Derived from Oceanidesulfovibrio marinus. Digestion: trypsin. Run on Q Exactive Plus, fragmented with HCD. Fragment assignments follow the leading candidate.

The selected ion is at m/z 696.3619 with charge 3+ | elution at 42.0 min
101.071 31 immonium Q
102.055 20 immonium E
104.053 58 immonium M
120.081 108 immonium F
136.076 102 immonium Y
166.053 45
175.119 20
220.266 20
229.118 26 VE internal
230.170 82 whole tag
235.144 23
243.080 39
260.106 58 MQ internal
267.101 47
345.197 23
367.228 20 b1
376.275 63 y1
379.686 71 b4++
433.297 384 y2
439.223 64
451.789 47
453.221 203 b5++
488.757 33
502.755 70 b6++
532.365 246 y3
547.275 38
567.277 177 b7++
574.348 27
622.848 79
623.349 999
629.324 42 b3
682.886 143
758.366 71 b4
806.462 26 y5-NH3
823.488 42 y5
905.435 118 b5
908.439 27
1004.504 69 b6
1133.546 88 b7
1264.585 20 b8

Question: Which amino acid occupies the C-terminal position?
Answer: It is lysine (K).

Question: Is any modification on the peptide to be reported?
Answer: Yes, the peptide has a TMT 6/10/11-plex tag on the N-terminus and a TMT 6/10/11-plex tag on K13.

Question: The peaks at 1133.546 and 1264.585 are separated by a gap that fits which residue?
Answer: A gap of 131.039 fits methionine (M), residue mass 131.040.

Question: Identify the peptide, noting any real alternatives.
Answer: [+229.1629]-HFDEFVEMQYVGK[+229.1629] (prob. 99%)